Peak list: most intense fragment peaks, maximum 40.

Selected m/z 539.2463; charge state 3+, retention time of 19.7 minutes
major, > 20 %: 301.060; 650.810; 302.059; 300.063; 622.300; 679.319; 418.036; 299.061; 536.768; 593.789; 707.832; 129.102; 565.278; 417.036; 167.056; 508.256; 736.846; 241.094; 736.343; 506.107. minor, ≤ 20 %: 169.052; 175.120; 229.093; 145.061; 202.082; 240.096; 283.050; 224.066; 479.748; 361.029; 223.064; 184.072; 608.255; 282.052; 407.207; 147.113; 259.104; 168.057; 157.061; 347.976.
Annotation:
175.120,y1
479.748,y11++
508.256,y12++
536.768,y13++
565.278,y14++
593.789,y15++
622.300,y16++
650.810,y17++
679.319,y18++
707.832,y19++
736.343,y20++
145.061,b2
202.082,b3
259.104,b4
184.072,b3-H2O
241.094,b4-H2O
229.093,internal GGGG
736.846,y20++ isotope
First choice: SGGGGGGGGGGGGGGGLGGRDR
Posterior probability: 99%
Intensity explained: 48% | Cleavages seen: 11 of 21 | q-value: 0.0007 | Source protein: Serine/arginine-rich splicing factor x16 (x16, Q9V3V0) | Organism: Drosophila melanogaster

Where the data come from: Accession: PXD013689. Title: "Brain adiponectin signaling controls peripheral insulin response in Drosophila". The biological source of the sample is Drosophila melanogaster. Experimental condition: material: whole larvae lysate; extract: anti-Myc immunoprecipitation. enzyme=trypsin. Acquisition instrument: Q Exactive.